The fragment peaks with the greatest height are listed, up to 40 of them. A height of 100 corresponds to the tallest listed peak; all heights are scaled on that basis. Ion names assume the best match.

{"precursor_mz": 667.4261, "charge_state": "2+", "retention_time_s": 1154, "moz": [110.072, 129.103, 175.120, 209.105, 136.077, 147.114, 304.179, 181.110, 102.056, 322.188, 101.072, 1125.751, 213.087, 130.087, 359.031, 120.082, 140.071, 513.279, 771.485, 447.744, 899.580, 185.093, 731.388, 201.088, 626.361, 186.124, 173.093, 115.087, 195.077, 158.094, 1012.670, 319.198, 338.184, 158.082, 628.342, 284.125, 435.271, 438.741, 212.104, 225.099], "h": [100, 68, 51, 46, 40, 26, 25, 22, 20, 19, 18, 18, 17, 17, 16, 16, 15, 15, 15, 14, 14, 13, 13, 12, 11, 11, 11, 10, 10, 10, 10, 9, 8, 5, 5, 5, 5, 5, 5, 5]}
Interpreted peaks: y1 +R at 175.120, y6 at 771.485, y7 +K at 899.580, y8 +I at 1012.670, y9 +L at 1125.751, b2 +HA at 209.105, b3 +L at 322.188, b4 +I at 435.271, y1-NH3 at 158.094, y4-NH3 at 513.279, y5-NH3 at 626.361, b3-H2O at 304.179, a2 at 181.110, imm(Q) at 101.072, imm(H) at 110.072
Match: HALIKKLNQLR (99%)
PTMs: none; Explained intensity: 50%; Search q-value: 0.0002; Protein: Heat shock protein 75 kDa, mitochondrial (TRAP1, Q12931); Position in protein: 648-658; Observed mass: 1332.838 Da

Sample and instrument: The biological material was derived from Homo sapiens. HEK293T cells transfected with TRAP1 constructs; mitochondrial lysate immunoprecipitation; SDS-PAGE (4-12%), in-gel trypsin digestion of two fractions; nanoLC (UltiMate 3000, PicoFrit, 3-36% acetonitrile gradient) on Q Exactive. Sample conditions: strain: HEK293T; material: mitochondrial lysate pull-down; treatment: bait: TRAP1 wild type. Digestion was done with trypsin. MS/MS on Q Exactive, fragmentation by HCD.